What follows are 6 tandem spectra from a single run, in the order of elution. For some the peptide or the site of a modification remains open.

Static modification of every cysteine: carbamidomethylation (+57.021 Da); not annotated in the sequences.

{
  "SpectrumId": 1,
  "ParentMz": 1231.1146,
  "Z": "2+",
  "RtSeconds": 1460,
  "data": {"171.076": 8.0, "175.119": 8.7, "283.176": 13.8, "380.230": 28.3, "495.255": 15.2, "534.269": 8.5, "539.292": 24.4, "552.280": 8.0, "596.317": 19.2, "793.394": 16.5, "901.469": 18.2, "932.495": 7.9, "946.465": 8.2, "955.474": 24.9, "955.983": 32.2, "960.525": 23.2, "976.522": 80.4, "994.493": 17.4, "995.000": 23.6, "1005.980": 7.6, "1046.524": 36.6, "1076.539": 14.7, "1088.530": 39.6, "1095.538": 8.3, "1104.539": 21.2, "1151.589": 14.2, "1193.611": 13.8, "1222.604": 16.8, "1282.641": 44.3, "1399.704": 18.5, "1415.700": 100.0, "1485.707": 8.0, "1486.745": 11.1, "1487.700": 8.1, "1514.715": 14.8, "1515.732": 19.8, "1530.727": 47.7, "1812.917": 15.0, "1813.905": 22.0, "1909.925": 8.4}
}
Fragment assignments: y_1 +R (175.119) | y_5 (539.292) | y_6 +G (596.317) | y_10 (976.522) | y_15 (1415.700) | y_16 +D (1530.727) | y_19 +PGK (1812.917) | y_20 +P (1909.925) | y_20++ (955.474) | y_24++ (1104.539) | b_6 (495.255) | b_7 +G (552.280) | b_12 (1046.524) | b_17 (1485.707) | b_25++ (1095.538) | y_20-H2O++ (946.465) | y_26-H2O++ (1193.611) | b_7-H2O (534.269) | parent-NH3++ (1222.604) | internal P(+15.99)G (171.076) | internal PGK (283.176) | internal PPGK (380.230) | y_20++ 13C (955.983)
Assignment: GPVGPSGPPGKDGTSGHP(+15.99)GPIGPP(+15.99)GPR
Reliability: very low

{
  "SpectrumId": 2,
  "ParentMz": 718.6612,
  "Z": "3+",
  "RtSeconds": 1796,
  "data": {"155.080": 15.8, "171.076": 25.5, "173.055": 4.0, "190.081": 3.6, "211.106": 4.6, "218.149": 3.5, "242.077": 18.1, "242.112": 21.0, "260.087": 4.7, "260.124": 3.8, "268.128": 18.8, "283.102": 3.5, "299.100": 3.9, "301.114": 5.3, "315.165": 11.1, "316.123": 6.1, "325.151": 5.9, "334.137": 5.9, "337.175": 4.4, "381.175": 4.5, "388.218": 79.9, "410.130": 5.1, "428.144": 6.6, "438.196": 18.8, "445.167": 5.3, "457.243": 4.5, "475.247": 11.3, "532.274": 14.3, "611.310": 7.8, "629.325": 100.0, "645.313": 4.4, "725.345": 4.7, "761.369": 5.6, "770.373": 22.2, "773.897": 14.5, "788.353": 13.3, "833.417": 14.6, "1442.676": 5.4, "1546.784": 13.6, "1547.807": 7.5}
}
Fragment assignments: y_2 +AK (218.149) | y_4 +P(+15.99)G (388.218) | y_5 +S (475.247) | y_6 +G (532.274) | y_7 +P (629.325) | y_7++ (315.165) | y_9 +GF (833.417) | y_16 (1442.676) | y_17++ +P (770.373) | b_3 +GSD (260.087) | b_5 +GQ (445.167) | y_5-H2O (457.243) | y_7-H2O (611.310) | y_17-H2O++ (761.369) | b_3-H2O (242.077) | b_4-H2O (299.100) | b_5-NH3 (428.144) | internal GP (155.080) | internal P(+15.99)G (171.076) | internal DG (173.055) | internal PP(+15.99) (211.106) | internal QP(+15.99) (242.112) | internal P(+15.99)GP (268.128) | internal DGQ (301.114) | internal GPP(+15.99)G (325.151) | internal P(+15.99)GPP(+15.99) (381.175) | internal P(+15.99)GPP(+15.99)G (438.196)
Assignment: GSDGQP(+15.99)GPP(+15.99)GPP(+15.99)GTAGFPGSP(+15.99)GAK
Reliability: very low

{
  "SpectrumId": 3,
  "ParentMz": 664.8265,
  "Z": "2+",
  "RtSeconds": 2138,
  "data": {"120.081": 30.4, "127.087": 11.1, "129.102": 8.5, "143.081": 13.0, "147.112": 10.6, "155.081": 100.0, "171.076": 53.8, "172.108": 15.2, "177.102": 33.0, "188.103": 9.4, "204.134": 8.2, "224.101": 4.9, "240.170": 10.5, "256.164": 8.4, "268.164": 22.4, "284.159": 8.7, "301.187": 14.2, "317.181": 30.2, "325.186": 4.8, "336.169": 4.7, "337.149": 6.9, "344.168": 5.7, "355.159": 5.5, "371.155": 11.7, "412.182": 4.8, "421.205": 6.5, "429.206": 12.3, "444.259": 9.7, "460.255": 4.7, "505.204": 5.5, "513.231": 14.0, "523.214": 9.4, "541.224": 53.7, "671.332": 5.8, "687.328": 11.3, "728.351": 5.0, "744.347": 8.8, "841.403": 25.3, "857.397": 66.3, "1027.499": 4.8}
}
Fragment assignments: y_1 +K (147.112) | y_2 +G (204.134) | y_3 +P(+15.99) (317.181) | y_7 (687.328) | y_7++ (344.168) | y_8 +G (744.347) | y_9 +P(+15.99) (857.397) | y_9++ (429.206) | y_11 +GL (1027.499) | y_1-H2O (129.102) | a_2 (177.102) | internal PGL (268.164) | internal GLP(+15.99) (284.159) | internal P(+15.99)GPS (355.159) | internal PSGE (371.155) | internal P(+15.99)GPSG (412.182) | internal P(+15.99)GPSGE (541.224) | imm F (120.081)
Assignment: GFPGLP(+15.99)GPSGEP(+15.99)GK
Reliability: low
Other possibilities: GFPGLP(+15.99)GP(+15.99)SGEPGK [very low]
Same sequence; the site is what is uncertain.

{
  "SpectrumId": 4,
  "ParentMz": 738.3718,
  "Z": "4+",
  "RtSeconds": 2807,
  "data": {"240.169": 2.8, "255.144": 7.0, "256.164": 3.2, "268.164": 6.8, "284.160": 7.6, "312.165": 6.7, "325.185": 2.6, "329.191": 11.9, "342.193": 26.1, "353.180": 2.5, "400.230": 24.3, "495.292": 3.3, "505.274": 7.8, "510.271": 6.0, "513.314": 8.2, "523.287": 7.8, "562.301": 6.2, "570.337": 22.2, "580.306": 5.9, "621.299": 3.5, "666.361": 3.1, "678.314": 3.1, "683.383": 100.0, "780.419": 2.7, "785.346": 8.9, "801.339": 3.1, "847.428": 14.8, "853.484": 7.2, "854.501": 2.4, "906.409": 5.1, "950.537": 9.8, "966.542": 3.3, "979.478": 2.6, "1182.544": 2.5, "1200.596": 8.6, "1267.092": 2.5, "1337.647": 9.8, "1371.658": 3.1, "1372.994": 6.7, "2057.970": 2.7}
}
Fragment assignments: y_3 +GPR (329.191) | y_4 +A (400.230) | y_5 +I (513.314) | y_6 +G (570.337) | y_7 +P(+15.99) (683.383) | y_7++ (342.193) | y_9 +GL (853.484) | y_10 +P(+15.99) (966.542) | b_6 (523.287) | b_7 +G (580.306) | b_10 +PP(+15.99)G (847.428) | b_14 (1200.596) | y_2-NH3 (255.144) | y_3-NH3 (312.165) | y_7-NH3 (666.361) | b_6-H2O (505.274) | b_7-H2O (562.301) | b_27-NH3++ (1182.544) | a_6 (495.292) | internal GPI (268.164) | internal P(+15.99)GL (284.160) | internal GPIG (325.185) | internal PTGP (353.180)
Assignment: GPTGPIGPP(+15.99)GPAGQP(+15.99)GDKGEGGAP(+15.99)GLP(+15.99)GIAGPR
Reliability: very low

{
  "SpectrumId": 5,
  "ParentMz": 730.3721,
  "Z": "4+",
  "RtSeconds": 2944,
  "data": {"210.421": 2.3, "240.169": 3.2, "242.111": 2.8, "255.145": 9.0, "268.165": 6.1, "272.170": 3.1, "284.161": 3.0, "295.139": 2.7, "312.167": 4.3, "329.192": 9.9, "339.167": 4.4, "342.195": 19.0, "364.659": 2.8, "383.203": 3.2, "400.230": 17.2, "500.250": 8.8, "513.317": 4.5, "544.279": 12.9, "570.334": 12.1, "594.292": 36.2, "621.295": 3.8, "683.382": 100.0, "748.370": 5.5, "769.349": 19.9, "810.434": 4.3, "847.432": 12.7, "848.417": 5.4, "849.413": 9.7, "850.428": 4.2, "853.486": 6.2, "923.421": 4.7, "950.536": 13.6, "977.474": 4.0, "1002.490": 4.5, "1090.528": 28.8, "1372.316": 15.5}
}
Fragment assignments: y_2 +PR (272.170) | y_3 +G (329.192) | y_4 +A (400.230) | y_5 +I (513.317) | y_6 +G (570.334) | y_7 +P(+15.99) (683.382) | y_7++ (342.195) | y_9 +GL (853.486) | y_10 +P (950.536) | b_10 (847.432) | y_2-NH3 (255.145) | y_3-NH3 (312.167) | y_4-NH3 (383.203) | b_4-H2O (295.139) | internal GPI (268.165) | internal GLP(+15.99) (284.161) | internal P(+15.99)GPA (339.167)
Assignment: GPTGPIGPP(+15.99)GPAGQPGDKGEGGAPGLP(+15.99)GIAGPR
Reliability: very low
Other possibilities: GPTGPIGPPGPAGQP(+15.99)GDKGEGGAPGLP(+15.99)GIAGPR [very low]
Same sequence; the site is what is uncertain.

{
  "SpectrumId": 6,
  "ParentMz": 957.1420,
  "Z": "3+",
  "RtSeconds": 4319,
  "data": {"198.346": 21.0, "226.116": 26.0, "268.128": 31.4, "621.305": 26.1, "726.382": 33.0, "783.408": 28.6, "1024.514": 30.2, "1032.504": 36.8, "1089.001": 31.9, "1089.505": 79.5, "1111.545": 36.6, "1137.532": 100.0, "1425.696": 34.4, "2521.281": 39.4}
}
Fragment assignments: y_8 (726.382) | y_9 +G (783.408) | y_12 +GPS (1024.514) | y_13 +S (1111.545) | y_16 +KGE (1425.696) | y_25++ (1089.001) | y_26++ +P (1137.532) | internal GPA (226.116) | internal GPP(+15.99) (268.128) | y_25++ 13C (1089.505)
Assignment: GLTGPIGPP(+15.99)GPAGAP(+15.99)GDKGESGPSGPAGPTGAR
Reliability: very low

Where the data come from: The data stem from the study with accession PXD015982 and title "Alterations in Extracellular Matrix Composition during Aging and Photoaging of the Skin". Sample species: Homo sapiens. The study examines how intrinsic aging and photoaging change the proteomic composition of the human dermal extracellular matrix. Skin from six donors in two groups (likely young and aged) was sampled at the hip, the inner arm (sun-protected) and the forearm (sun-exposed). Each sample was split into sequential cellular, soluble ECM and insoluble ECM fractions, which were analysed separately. Conditions of this sample: material: skin, inner arm (sun-protected); extract: insoluble ECM fraction (CNBr digest). The peptides result from digestion with trypsin. MS/MS acquired on LTQ Orbitrap Velos.